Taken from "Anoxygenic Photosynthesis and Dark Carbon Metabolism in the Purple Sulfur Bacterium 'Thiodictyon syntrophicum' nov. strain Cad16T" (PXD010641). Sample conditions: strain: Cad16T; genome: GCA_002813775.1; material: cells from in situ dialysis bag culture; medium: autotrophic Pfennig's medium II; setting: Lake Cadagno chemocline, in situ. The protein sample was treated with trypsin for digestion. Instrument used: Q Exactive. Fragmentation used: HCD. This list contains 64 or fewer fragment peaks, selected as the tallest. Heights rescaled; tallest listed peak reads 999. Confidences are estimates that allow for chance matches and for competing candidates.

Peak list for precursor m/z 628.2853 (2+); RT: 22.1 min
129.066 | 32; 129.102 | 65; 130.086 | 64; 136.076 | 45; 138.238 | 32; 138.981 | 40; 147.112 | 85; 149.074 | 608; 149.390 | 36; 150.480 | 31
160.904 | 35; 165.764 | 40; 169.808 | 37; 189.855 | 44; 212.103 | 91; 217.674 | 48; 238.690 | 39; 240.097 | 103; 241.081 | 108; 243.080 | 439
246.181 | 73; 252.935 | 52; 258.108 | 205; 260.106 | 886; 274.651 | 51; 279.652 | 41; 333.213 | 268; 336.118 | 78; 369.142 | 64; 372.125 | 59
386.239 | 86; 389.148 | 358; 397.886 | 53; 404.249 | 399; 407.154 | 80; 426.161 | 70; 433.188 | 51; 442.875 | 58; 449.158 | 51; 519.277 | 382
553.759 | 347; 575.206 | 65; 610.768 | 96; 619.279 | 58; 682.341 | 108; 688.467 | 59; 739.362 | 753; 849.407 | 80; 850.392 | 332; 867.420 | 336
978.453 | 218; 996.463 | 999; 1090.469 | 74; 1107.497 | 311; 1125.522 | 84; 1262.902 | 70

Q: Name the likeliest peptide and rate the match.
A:
* MQEQGYDASVK | 0.99

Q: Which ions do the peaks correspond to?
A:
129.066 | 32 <n/a>; 129.102 | 65 <y1-H2O>; 130.086 | 64 <y1-NH3>; 136.076 | 45 <imm. Y>; 138.238 | 32 <n/a>; 138.981 | 40 <n/a>; 147.112 | 85 <y1>; 149.074 | 608 <n/a>; 149.390 | 36 <n/a>; 150.480 | 31 <n/a>
160.904 | 35 <n/a>; 165.764 | 40 <n/a>; 169.808 | 37 <n/a>; 189.855 | 44 <n/a>; 212.103 | 91 <n/a>; 217.674 | 48 <n/a>; 238.690 | 39 <n/a>; 240.097 | 103 <internal-QE-H2O>; 241.081 | 108 <n/a>; 243.080 | 439 <b2-NH3>
246.181 | 73 <y2>; 252.935 | 52 <n/a>; 258.108 | 205 <internal-QE>; 260.106 | 886 <b2>; 274.651 | 51 <n/a>; 279.652 | 41 <n/a>; 333.213 | 268 <y3>; 336.118 | 78 <internal-GYD>; 369.142 | 64 <n/a>; 372.125 | 59 <b3-NH3>
386.239 | 86 <y4-H2O>; 389.148 | 358 <b3>; 397.886 | 53 <n/a>; 404.249 | 399 <y4>; 407.154 | 80 <internal-GYDA>; 426.161 | 70 <n/a>; 433.188 | 51 <n/a>; 442.875 | 58 <n/a>; 449.158 | 51 <n/a>; 519.277 | 382 <y5>
553.759 | 347 <y10-H2O++>; 575.206 | 65 <n/a>; 610.768 | 96 <n/a>; 619.279 | 58 <prec-H2O++>; 682.341 | 108 <y6>; 688.467 | 59 <n/a>; 739.362 | 753 <y7>; 849.407 | 80 <y8-H2O>; 850.392 | 332 <y8-NH3>; 867.420 | 336 <y8>
978.453 | 218 <y9-H2O>; 996.463 | 999 <y9>; 1090.469 | 74 <n/a>; 1107.497 | 311 <y10-NH3>; 1125.522 | 84 <n/a>; 1262.902 | 70 <n/a>

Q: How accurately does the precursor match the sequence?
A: Computed m/z 628.2848, giving +0.8 ppm error.

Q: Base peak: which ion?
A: mz=996.463; ion=y9; description=the last 9 residues (EQGYDASVK), charge 1+

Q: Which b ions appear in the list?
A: b2 and b3.